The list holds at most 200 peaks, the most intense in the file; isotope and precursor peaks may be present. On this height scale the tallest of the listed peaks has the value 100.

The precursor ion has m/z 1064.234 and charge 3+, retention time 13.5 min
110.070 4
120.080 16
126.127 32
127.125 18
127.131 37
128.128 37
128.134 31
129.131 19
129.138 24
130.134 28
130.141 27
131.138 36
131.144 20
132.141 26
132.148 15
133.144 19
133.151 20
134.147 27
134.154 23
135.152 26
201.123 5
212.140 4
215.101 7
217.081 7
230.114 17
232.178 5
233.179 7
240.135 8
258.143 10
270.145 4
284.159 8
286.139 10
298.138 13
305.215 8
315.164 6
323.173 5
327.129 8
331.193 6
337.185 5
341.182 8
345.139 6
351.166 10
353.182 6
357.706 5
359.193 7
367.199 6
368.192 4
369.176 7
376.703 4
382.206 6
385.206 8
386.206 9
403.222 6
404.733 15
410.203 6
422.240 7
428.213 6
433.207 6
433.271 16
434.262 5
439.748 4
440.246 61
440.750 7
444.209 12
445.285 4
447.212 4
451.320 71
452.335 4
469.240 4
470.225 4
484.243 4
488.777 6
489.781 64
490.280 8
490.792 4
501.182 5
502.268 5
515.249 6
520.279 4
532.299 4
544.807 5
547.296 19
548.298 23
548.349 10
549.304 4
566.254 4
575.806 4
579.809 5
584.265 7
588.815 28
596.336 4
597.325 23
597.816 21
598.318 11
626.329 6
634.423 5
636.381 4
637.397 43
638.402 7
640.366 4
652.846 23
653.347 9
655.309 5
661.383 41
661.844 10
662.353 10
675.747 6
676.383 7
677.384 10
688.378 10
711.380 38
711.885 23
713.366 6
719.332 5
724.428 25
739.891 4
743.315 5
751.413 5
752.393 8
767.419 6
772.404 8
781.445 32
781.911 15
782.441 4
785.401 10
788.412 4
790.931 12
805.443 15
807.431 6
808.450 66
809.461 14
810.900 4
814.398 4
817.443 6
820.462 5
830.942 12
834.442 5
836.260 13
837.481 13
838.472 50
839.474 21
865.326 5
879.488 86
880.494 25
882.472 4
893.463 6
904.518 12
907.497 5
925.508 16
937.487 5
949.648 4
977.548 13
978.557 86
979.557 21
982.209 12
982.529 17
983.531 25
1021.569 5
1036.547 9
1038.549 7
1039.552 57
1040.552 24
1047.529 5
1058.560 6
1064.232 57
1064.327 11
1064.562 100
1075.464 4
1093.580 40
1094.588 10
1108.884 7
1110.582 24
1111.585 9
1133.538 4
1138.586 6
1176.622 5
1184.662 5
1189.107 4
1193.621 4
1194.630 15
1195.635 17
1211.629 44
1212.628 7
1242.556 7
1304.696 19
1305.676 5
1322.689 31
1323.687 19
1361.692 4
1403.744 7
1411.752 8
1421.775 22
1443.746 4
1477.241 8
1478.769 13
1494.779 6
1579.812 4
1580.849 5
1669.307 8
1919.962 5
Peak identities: 120.080 is immonium F; 126.127 is tag reporter; 127.125 is tag reporter; 127.131 is tag reporter; 128.128 is tag reporter; 128.134 is tag reporter; 129.131 is tag reporter; 129.138 is tag reporter; 130.134 is tag reporter; 130.141 is tag reporter; 131.138 is tag reporter; 131.144 is tag reporter; 132.141 is tag reporter; 132.148 is tag reporter; 133.144 is tag reporter; 133.151 is tag reporter; 134.147 is tag reporter; 134.154 is tag reporter; 135.152 is tag reporter; 201.123 is int(TV); 215.101 is int(VD); 217.081 is int(DT); 230.114 is int(TQ); 240.135 is int(VGT-H2O); 258.143 is int(VGT); 286.139 is int(AVD); 305.215 is intact tag; 327.129 is int(DTQ-H2O); 345.139 is int(DTQ); 359.193 is int(GTVT); 433.207 is int(FAVD); 433.271 is b(1); 444.209 is int(VDTQ); 451.320 is y(1); 520.279 is y(8) 2+; 548.298 is b(2); 549.304 is b(2) 13C; 637.397 is y(2); 638.402 is y(2) 13C; 661.383 is b(3); 724.428 is y(3); 781.445 is y(4); 808.450 is b(4); 820.462 is y(5)-H2O; 838.472 is y(5); 839.474 is y(5) 13C; 879.488 is b(5); 880.494 is b(5) 13C; 907.497 is y(6)-H2O; 925.508 is y(6); 978.557 is b(6); 979.557 is b(6) 13C; 982.529 is y(7); 1039.552 is y(8); 1040.552 is y(8) 13C; 1058.560 is precursor-NH3 3+; 1064.232 is precursor 3+; 1064.562 is precursor 3+ 13C; 1093.580 is b(7); 1094.588 is b(7) 13C; 1110.582 is y(9); 1111.585 is y(9) 13C; 1176.622 is b(8)-H2O; 1193.621 is y(10)-H2O; 1194.630 is b(8); 1195.635 is b(8) 13C; 1211.629 is y(10); 1212.628 is y(10) 13C; 1304.696 is b(9)-H2O; 1305.676 is b(9)-NH3; 1322.689 is b(9); 1323.687 is b(9) 13C; 1403.744 is b(10)-H2O; 1411.752 is y(12); 1421.775 is b(10); 1478.769 is b(11); 1494.779 is y(13)-H2O; 1579.812 is b(12)
Suggested sequence: (+304.21)-QDLFAVDTQVGTVTSLTAGGSGGSWK(+304.21)
Chance of being right: 0.99
Mods: a TMTpro tag on the N-terminus and a TMTpro tag on K26; Formula: C128[13C]14H226N32[15N]4O46; Matched intensity: 63%; Bonds covered: 23 of 25; Protein's organism: Homo sapiens; Observed mass: 3189.680 Da

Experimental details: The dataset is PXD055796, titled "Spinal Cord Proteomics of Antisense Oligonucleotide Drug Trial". The sample material stems from Homo sapiens. Conditions of this sample: run type: fraction series; material: spinal cord tissue; extract: high-pH reversed-phase peptide fraction; fraction: 06. The proteins underwent trypsin digestion. Peptides were fragmented with HCD and the spectra were recorded on Orbitrap Astral.